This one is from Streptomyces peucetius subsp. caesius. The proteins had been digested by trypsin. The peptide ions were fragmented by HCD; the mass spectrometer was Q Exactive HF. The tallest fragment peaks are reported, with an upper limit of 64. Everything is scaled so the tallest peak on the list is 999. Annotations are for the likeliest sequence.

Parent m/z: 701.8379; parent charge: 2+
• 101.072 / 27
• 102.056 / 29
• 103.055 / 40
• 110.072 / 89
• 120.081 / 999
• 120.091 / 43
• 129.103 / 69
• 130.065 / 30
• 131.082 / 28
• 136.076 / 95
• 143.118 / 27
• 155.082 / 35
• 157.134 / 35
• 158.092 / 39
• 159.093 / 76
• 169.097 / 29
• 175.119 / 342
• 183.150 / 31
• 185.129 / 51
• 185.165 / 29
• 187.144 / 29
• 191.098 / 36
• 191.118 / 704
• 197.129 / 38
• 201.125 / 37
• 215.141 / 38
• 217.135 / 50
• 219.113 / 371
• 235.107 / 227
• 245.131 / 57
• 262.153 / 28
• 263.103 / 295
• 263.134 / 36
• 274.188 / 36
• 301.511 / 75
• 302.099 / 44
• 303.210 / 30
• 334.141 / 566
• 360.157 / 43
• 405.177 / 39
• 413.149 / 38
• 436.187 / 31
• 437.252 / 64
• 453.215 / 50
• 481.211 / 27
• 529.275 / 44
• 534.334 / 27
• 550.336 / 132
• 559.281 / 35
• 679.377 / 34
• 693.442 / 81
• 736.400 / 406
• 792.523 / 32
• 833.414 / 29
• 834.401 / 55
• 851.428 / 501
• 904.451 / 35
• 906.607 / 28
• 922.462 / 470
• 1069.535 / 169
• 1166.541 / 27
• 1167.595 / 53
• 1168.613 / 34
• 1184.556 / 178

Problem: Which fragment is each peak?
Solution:
- 175.119: y1 +R
- 274.188: y2 +V
- 437.252: y3 +Y
- 550.336: y4 +I
- 679.377: y5 +E
- 736.400: y6 +G
- 851.428: y7 +N[Deamidated]
- 922.462: y8 +A
- 1069.535: y9 +F
- 1184.556: y10 +D
- 219.113: b2 +AF
- 334.141: b3 +D
- 481.211: b4 +F
- 158.092: y1-NH3
- 833.414: y7-H2O
- 834.401: y7-NH3
- 904.451: y8-H2O
- 1166.541: y10-H2O
- 191.118: a2
- 453.215: a4
- 235.107: internal-FD-CO
- 263.103: internal-FD
- 302.099: internal-N[Deamidated]GE
- 102.056: imm(E)
- 120.081: imm(F)
- 136.076: imm(Y)

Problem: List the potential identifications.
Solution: AFDFAN[Deamidated]GEIYVR (0.99)

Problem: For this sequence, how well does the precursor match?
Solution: Using the theoretical m/z of 701.8355, one obtains an error of +3.4 ppm.

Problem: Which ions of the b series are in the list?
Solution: b2, b3 and b4.